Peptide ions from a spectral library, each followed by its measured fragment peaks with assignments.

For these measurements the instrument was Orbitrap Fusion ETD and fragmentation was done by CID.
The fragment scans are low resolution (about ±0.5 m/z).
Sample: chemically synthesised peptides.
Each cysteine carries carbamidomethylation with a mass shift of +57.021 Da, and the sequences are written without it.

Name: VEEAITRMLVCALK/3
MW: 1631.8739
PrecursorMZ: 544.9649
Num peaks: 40
201.15 55 a2
229.10 95 b2
358.22 21 b3
400.29 28 b7^2
429.22 17 b4
465.61 18
491.29 18 y4
495.98 24 y8^2
508.47 26
512.47 24
516.44 21
517.33 24
522.60 38
523.57 23
524.36 16
526.03 48
526.72 32
527.39 41
528.31 24
529.96 18
530.91 24
532.56 27
533.33 24
535.53 32
536.41 54
538.79 44
590.34 45 y5
603.09 98 y10^2
638.34 75 y11^2
638.99 89
694.08 20
703.15 999 y12^2
703.87 147
704.50 48
729.63 15
758.63 41
767.60 216 y13^2
768.43 42
834.42 33 y7
835.42 15 y7 13C
Posterior probability: 0.99

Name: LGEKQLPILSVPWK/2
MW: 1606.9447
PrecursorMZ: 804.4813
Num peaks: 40
284.20 117
428.31 66 b4
430.28 541 y3
431.25 99 y3 13C
529.36 71 y4
538.34 102 b5-H2O
539.33 58
556.38 161 b5
616.38 138 y5
651.43 90 b6-H2O
652.37 85
655.12 207 y11^2
669.47 455 b6
670.43 107 b6 13C
719.65 55 y12^2
729.45 86 y6
730.45 45 y6 13C
748.21 82 y13^2
782.61 56
786.34 101
795.29 144 p-H2O^2
796.07 168
879.56 92 b8
939.57 999 y8
940.56 395 y8 13C
992.60 167 b9
993.56 61 b9 13C
1052.63 387 y9
1053.66 184 y9 13C
1079.64 77 b10
1080.68 45 b10 13C
1160.67 127 b11-H2O
1161.68 67
1162.68 45
1163.63 96 y10-NH3
1164.66 51 y10-NH3 13C
1178.71 630 b11
1179.69 273 b11 13C
1180.66 335 y10
1181.66 180 y10 13C
Posterior probability: 0.99

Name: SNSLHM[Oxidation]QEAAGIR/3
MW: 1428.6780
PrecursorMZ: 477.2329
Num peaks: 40
202.08 153 b2
345.25 208 y3
398.96 114
404.40 89
414.68 147
416.25 358 y4
417.29 89 y4 13C
428.91 113
432.32 209
445.05 74
446.22 126 y8^2
450.19 136
454.42 95
455.45 225
456.29 102
458.51 167
459.29 170
460.04 195
462.06 90
463.08 158
463.87 351
465.73 849
468.03 457
468.90 175
470.51 70
471.12 430
471.74 261
487.33 364 y5
488.32 84 y5 13C
499.10 196
499.87 81
507.92 213 b9^2
514.74 118 y9^2
534.90 126
543.41 126 b10^2
571.50 304 y10^2
606.03 251
614.93 999 y11^2
616.03 197
628.38 170 b12^2
Posterior probability: 0.99